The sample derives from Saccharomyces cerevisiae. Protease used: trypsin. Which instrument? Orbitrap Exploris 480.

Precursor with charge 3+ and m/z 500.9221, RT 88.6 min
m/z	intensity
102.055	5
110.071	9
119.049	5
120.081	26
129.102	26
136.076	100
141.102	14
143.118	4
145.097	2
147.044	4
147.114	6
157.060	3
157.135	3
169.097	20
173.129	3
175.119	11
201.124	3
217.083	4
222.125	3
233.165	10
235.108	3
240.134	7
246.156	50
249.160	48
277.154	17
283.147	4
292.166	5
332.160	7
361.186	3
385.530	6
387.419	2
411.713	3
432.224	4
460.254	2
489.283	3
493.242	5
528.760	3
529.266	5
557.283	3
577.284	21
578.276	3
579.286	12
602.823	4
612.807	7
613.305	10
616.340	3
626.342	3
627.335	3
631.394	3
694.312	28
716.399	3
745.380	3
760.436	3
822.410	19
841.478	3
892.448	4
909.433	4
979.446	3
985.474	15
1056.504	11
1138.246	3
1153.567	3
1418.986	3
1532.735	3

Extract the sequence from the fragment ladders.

The 3+ precursor ion, m/z 500.9221, has neutral mass 1499.744 Da.

Here is the y series, read from the C-terminus and starting from water plus a proton (19.018):
y1 175.119: +156.101 = R
y2 246.156: +71.037 = A
y3 361.186: +115.030 = D
y4 432.224: +71.038 = A
y5 579.286: +147.062 = F
y6 694.312: +115.026 = D
y7 822.410: +128.098 = K
y8 985.474: +163.064 = Y
y9 1056.504: +71.030 = A
y10 1153.567: +97.063 = P
From the final y ion to the full peptide (MH+): 347.18 = unidentified residues

That gives (347.18 Da)PAYKDFADAR; these steps do not settle the rest.

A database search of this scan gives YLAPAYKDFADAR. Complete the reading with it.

YLA weighs 347.185, for the gap of 347.18.
Peptide mass: 1499.741 Da (calculated).

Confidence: 0.99
Explained peaks: 175.119 [y1], 246.156 [y2], 361.186 [y3], 432.224 [y4], 579.286 [y5], 694.312 [y6], 822.410 [y7], 411.713 [y7++], 985.474 [y8], 493.242 [y8++], 1056.504 [y9], 528.760 [y9++], 1153.567 [y10], 577.284 [y10++], 612.807 [y11++], 277.154 [b2], 249.160 [a2], 141.102 [internal AP-CO], 169.097 [internal AP], 235.108 [internal AY], 240.134 [internal APA], 292.166 [internal YK], 332.160 [internal PAY], 460.254 [internal PAYK], 120.081 [imm. F], 136.076 [imm. Y], 613.305 [y11++ isotope]